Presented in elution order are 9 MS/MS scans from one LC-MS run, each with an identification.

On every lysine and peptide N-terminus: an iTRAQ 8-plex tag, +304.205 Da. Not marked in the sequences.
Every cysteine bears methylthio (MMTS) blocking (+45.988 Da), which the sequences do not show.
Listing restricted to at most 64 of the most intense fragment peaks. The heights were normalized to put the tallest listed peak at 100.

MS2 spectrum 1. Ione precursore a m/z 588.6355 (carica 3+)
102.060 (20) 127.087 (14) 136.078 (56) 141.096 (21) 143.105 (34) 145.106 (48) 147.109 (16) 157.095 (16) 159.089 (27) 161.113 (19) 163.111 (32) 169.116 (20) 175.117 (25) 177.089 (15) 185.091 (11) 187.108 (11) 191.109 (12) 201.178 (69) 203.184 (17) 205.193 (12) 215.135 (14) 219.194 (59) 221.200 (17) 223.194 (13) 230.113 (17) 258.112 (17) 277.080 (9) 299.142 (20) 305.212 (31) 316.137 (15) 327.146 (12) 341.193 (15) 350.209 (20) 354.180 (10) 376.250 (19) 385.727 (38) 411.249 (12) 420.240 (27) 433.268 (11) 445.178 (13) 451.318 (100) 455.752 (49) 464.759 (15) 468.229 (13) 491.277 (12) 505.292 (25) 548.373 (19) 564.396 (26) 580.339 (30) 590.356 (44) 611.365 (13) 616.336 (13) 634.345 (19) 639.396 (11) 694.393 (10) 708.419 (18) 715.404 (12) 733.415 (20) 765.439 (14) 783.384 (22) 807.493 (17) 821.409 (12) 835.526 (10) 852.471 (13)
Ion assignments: Y immonium at 136.078, y1 at 175.117, intact tag at 305.212, b1 at 376.250, y3 at 411.249, b2 at 505.292, y5 at 611.365, y6 at 708.419, y7 at 765.439, b4 at 783.384, y8 at 852.471
Interpretation: AEYDESGPSIVHR (confidence 99%)
Modified residues: only the fixed ones
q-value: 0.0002
Residues whose order the peaks leave open: Y3-D4, S9-I10, V11-H12

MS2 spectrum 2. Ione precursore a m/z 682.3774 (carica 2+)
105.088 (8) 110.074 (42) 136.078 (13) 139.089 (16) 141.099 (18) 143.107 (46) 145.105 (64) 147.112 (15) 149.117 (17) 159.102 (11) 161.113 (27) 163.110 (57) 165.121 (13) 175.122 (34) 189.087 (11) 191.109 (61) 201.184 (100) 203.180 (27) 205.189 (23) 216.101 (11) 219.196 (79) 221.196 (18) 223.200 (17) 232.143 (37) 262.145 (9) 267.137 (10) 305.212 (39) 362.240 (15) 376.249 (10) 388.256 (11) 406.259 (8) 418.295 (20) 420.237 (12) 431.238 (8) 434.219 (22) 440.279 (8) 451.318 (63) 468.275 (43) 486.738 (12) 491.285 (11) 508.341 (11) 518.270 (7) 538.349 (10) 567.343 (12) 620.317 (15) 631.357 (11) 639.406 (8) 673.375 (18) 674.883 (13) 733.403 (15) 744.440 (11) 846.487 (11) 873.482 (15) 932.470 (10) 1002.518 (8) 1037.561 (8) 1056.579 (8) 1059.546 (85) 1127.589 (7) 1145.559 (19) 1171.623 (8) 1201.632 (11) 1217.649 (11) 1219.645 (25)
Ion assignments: y1 at 175.122, intact tag at 305.212, b1 at 362.240, y4 at 431.238, b2 at 491.285, y5 at 518.270, b3 at 620.317, y6 at 631.357, precursor-H2O++ at 673.375, b4 at 733.403, y7 at 744.440, b5 at 846.487, y8 at 873.482, y9 at 1002.518, b9-H2O at 1171.623
Interpretation: GEEIISGAQR (confidence 90%)
Modified residues: only the fixed ones
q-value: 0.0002
Residues whose order the peaks leave open: G7-Q9

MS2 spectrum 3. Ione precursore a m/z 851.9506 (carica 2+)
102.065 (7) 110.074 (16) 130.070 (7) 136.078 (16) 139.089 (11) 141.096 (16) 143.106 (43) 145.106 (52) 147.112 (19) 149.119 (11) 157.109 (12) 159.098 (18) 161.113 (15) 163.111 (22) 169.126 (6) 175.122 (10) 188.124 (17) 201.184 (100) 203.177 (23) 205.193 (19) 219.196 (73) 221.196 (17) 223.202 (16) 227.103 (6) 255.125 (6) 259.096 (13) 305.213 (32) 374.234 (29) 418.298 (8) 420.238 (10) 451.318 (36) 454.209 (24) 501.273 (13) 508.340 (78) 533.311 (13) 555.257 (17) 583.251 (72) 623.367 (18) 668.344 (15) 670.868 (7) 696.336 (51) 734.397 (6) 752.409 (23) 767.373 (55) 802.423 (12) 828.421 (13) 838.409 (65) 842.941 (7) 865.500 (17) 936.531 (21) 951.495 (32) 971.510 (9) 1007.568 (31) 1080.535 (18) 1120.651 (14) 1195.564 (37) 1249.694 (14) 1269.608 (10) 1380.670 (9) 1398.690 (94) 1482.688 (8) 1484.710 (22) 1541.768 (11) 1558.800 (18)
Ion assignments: intact tag at 305.213, y1 at 451.318, b1 at 454.209, y2 at 508.340, a2 at 555.257, b2 at 583.251, y3 at 623.367, a3 at 668.344, b3 at 696.336, y4-H2O at 734.397, y4 at 752.409, b4 at 767.373, b5 at 838.409, precursor-H2O++ at 842.941, y5 at 865.500, y6 at 936.531, b6 at 951.495, y7 at 1007.568, b7 at 1080.535, y8 at 1120.651, b8 at 1195.564, y9 at 1249.694
Interpretation: CEIAAIEDGK (confidence 99%)
Modified residues: only the fixed ones
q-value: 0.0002
Residues whose order the peaks leave open: none

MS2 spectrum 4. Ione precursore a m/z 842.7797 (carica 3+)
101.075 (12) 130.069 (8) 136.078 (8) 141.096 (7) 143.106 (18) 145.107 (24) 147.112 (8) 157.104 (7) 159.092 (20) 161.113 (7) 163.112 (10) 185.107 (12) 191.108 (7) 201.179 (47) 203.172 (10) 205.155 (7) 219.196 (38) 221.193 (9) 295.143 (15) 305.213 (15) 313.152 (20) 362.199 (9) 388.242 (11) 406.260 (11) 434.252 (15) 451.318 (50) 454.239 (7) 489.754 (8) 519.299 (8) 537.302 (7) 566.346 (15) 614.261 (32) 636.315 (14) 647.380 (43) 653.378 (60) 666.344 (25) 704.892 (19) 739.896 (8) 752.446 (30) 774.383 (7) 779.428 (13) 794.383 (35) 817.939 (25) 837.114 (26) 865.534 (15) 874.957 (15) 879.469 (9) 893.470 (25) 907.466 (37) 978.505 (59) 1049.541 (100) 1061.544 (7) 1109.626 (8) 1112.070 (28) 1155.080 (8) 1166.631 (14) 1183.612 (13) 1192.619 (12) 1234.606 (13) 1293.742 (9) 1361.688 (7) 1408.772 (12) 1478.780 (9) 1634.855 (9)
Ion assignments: intact tag at 305.213, b1 at 406.260, y1 at 451.318, b2 at 537.302, y8++ at 647.380, b3 at 666.344, b4 at 779.428, precursor-NH3+++ at 837.114, b5 at 893.470, y6 at 1109.626, y8 at 1293.742
Interpretation: TMEINPENAIMEELRK (confidence 90%)
Modified residues: only the fixed ones
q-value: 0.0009
Residues whose order the peaks leave open: P6-N8, A9-I10, M11-R15
Another precursor seems to contribute: ESDTGLAAPSQWDLVSDK [z=3] - y2 at 566.346, b3 at 636.315, y3 at 653.378, y4 at 752.446, b5 at 794.383, y5 at 865.534, b6 at 907.466, b7 at 978.505, b8 at 1049.541, y7 at 1166.631, b11 at 1361.688, y10 at 1478.780

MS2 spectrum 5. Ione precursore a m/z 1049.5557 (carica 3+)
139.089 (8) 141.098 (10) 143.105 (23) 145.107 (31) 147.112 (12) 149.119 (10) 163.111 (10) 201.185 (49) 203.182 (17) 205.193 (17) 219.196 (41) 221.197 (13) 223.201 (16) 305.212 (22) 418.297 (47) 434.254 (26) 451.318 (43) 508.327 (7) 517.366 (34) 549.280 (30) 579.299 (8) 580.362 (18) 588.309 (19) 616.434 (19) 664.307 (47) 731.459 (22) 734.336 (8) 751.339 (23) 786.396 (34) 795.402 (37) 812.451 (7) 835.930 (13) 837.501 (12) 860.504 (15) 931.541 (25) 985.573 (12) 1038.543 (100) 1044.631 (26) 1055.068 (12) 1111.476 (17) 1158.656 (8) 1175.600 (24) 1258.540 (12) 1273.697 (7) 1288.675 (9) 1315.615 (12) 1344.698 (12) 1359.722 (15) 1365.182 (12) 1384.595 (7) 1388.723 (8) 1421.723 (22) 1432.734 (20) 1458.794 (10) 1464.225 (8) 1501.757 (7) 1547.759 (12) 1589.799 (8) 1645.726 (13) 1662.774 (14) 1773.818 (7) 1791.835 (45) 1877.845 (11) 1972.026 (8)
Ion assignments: intact tag at 305.212, b1 at 418.297, y1 at 451.318, b2 at 517.366, y7-H2O++ at 579.299, y2 at 580.362, y7++ at 588.309, b3 at 616.434, b4 at 731.459, y4 at 812.451, b5 at 860.504, b6 at 931.541, y6 at 1038.543, b7 at 1044.631, b17++ at 1055.068, b8 at 1158.656, y7 at 1175.600, b9 at 1273.697, y8 at 1288.675, y9 at 1359.722, y22++ at 1365.182, b10 at 1388.723, y10 at 1458.794, b12 at 1589.799
Interpretation: LVVDEAINDDNSVVALHPETMEK (confidence 99%)
Modified residues: only the fixed ones
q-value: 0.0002
Residues whose order the peaks leave open: N11-S12, P18-E19, T20-M21

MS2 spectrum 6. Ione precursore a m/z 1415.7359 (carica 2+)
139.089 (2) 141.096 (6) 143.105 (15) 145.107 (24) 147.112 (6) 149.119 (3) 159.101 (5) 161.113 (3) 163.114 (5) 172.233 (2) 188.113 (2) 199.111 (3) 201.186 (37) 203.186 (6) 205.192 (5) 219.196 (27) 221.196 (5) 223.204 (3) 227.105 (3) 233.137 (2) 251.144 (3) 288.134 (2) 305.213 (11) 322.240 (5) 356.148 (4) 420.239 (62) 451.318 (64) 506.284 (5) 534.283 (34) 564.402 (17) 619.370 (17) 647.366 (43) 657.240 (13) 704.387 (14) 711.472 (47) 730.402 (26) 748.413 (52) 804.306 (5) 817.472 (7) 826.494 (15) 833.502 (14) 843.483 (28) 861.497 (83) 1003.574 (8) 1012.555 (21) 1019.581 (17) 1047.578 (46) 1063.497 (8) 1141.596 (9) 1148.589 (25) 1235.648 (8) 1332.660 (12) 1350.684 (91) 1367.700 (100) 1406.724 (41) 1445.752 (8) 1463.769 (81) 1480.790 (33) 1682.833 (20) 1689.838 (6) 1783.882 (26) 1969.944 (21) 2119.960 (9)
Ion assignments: internal-WT at 288.134, intact tag at 305.213, internal-PEE at 356.148, b1 at 420.239, y1 at 451.318, a2 at 506.284, b2 at 534.283, y2 at 564.402, a3 at 619.370, b3 at 647.366, internal-PEEGED at 657.240, y3 at 711.472, b4-H2O at 730.402, b4 at 748.413, y4 at 826.494, a5 at 833.502, b5-H2O at 843.483, b5 at 861.497, y6 at 1012.555, a6 at 1019.581, b6 at 1047.578, y7 at 1141.596, b8 at 1235.648, b9-H2O at 1332.660, b9 at 1350.684, y9 at 1367.700, precursor-H2O++ at 1406.724, b10-H2O at 1445.752, b10 at 1463.769, y10 at 1480.790, y12 at 1682.833, b12 at 1689.838, y13 at 1783.882, y14 at 1969.944, b16 at 2119.960
Interpretation: DNLTLWTSDIPEEGEDFLK (confidence 99%)
Modified residues: only the fixed ones
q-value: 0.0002
Residues whose order the peaks leave open: P11-E12, G14-E15

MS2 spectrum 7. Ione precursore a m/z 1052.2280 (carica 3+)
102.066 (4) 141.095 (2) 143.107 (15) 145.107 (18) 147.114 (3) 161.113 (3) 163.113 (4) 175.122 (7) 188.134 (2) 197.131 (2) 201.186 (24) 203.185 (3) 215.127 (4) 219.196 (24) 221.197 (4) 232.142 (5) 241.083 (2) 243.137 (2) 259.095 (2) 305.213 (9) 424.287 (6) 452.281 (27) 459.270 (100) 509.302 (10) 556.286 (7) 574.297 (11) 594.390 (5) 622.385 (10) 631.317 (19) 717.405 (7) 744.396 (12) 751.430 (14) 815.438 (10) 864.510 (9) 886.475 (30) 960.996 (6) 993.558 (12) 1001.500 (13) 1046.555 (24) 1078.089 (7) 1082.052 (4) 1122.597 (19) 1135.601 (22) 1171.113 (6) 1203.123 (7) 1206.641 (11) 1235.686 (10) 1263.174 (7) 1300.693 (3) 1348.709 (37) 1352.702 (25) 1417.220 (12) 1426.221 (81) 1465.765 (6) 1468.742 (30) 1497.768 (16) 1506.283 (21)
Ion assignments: y1 at 175.122, y2 at 232.142, intact tag at 305.213, a1 at 424.287, b1 at 452.281, y5 at 459.270, b2 at 509.302, y6-NH3 at 556.286, a3 at 594.390, b3 at 622.385, b4 at 751.430, b5 at 864.510, b6 at 993.558, precursor-NH3+++ at 1046.555, b13++ at 1078.089, b7 at 1122.597, b14++ at 1135.601, b15++ at 1171.113, b16++ at 1206.641, b8 at 1235.686, b17++ at 1263.174, b19++ at 1348.709, b10 at 1465.765
Interpretation: FGLELEEITEQEKDAALGNGGLGR (confidence 99%)
Modified residues: only the fixed ones
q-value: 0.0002
Residues whose order the peaks leave open: T9-E10, Q11-K13, G18-N19, G20-L22

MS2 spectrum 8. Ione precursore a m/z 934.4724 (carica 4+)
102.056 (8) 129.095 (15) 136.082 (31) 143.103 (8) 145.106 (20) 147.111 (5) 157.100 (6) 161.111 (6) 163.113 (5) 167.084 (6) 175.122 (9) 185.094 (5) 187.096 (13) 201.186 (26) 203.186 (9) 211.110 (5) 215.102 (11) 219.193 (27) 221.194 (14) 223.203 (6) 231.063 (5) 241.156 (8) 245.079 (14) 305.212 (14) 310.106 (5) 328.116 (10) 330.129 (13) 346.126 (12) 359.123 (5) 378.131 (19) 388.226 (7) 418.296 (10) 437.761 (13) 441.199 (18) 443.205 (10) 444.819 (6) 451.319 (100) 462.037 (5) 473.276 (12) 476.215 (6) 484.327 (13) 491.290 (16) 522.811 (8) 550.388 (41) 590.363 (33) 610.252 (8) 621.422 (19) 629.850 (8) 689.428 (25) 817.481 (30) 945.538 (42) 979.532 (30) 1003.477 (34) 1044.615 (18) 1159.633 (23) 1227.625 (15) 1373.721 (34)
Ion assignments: E immonium at 102.056, internal-VD at 215.102, intact tag at 305.212, internal-DVD at 330.129, y1 at 451.319, b1 at 491.290, y2 at 550.388, b2 at 590.363, y3 at 621.422, b3 at 689.428, b4 at 817.481, b6 at 945.538, y6 at 979.532, b7 at 1044.615, b8 at 1159.633, b10 at 1373.721
Interpretation: WVVQGAVDVDIGANPSAEGGEDEGVDDQAVK (confidence 90%)
Modified residues: only the fixed ones
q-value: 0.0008
Residues whose order the peaks leave open: G5-A6, V9-D10, I11-V25, D26-Q28

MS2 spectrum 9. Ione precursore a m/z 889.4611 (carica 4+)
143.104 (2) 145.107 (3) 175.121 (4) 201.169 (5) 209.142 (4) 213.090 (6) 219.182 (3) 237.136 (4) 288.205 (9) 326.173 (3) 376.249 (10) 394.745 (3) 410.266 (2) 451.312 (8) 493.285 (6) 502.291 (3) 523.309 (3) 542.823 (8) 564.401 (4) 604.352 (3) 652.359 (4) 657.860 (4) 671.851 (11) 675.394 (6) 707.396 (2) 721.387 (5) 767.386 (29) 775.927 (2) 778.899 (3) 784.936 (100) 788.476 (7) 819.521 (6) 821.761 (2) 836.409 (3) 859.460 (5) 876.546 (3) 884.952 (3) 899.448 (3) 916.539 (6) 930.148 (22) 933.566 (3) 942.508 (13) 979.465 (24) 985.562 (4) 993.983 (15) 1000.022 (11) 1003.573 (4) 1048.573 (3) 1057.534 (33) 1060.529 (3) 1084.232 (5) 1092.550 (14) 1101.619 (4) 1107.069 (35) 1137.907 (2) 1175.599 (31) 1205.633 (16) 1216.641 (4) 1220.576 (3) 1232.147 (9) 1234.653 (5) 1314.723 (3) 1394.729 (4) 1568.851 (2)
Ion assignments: y1 at 175.121, internal-HV at 237.136, y2 at 288.205, internal-PDI at 326.173, b1 at 376.249, b3 at 652.359, b9++ at 671.851, b10++ at 721.387, b4 at 767.386, y13-H2O++ at 775.927, b11++ at 778.899, y13++ at 784.936, y21+++ at 821.761, b12++ at 836.409, y22+++ at 859.460, precursor-H2O++++ at 884.952, b21+++ at 899.448, y24+++ at 930.148, y16++ at 942.508, b6 at 979.465, b15++ at 993.983, y17++ at 1000.022, y18++ at 1057.534, y27+++ at 1060.529, b7 at 1092.550, y9 at 1101.619, y19++ at 1107.069, y20++ at 1175.599, b8 at 1205.633, y10 at 1216.641, y21++ at 1232.147, y24++ at 1394.729, y13 at 1568.851
Interpretation: AFEDPDIIHVDDTVDPVRDLEIISEELR (confidence 99%)
Modified residues: only the fixed ones
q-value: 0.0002
Residues whose order the peaks leave open: F2-E3, P5-D6, T13-D15, P16-R18, L20-E21, I22-E26

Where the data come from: Species listed for the study: Lupinus albus and Lupinus mutabilis. The study asks how sugar starvation and asparagine feeding change the proteome of lupin embryonic axes, with a focus on lipid breakdown, peroxisomes and autophagy. Embryonic axes of white lupin and Andean lupin were isolated from imbibed seeds and cultured for 96 h in the dark on Heller medium with or without 60 mM sucrose, each with or without 35 mM asparagine. Proteins were compared by multiplexed iTRAQ labelling in three independent experiments. The sample: material: embryonic axes; time: 96 h in vitro culture; medium: Heller medium. Digest: trypsin. MS instrument: Q Exactive.